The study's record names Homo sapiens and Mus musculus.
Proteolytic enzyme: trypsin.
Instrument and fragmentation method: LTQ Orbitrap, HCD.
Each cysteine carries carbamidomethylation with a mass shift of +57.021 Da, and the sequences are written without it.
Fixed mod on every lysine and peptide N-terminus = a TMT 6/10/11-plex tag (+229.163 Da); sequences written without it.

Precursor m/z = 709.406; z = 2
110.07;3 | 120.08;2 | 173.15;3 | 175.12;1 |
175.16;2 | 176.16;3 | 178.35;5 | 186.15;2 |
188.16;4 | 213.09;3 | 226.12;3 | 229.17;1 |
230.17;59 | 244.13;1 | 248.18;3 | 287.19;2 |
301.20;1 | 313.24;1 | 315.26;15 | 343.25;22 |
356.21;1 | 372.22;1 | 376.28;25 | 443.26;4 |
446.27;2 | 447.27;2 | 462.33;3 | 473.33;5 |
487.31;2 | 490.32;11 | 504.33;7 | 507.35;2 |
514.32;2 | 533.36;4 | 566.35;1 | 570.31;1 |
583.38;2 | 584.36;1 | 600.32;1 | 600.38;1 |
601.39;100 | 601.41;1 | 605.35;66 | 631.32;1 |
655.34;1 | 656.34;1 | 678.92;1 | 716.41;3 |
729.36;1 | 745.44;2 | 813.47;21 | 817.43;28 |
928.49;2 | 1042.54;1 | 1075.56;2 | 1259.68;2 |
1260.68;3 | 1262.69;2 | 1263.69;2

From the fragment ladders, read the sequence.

Charge 2+ and m/z 709.406 put the neutral mass of the precursor at 1416.797 Da.

y ladder (C-terminus first), start = water + proton (19.018):
y1 376.28: +357.26 = K(+229.16)
y2 504.33: +128.05 = Q
y3 601.39: +97.06 = P
y4 716.41: +115.02 = D
y5 813.47: +97.06 = P
y6 928.49: +115.02 = D
y7 1075.56: +147.07 = F
Gap from the last y ion to MH+: 342.24 = L/I with the terminal +229.16

b ladder, read from the N-terminal end, beginning with a proton (1.007):
b1 343.25: +342.24 = L/I with the terminal +229.16
b2 490.32: +147.07 = F
b3 605.35: +115.03 = D
b5 817.43: +212.08 = possibly D + P (order not shown)
b7 1042.54: +225.11 = possibly P + Q (order not shown)
Beyond the last b ion, up to the whole peptide (MH+, less water): 357.25 = K(+229.16)

Assigned peptide LFDPDPQK, theoretical mass 1416.802 Da. These steps cannot tell L from I.

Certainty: 0.99
Fragment annotation: y_3 = 601.39 | b_3 = 605.35 | intact tag = 230.17 | b_5 = 817.43 | y_1 = 376.28 | b_1 = 343.25 | y_5 = 813.47 | a_1 = 315.26 | b_2 = 490.32 | y_2 = 504.33 | a_2 = 462.33 | y_4 = 716.41 | internal PQ = 226.12 | internal DP = 213.09 | y_7 = 1075.56 | y_3-H2O = 583.38 | imm. F = 120.08 | y_6 = 928.49 | y_2-NH3 = 487.31 | y_3-NH3 = 584.36 | b_7 = 1042.54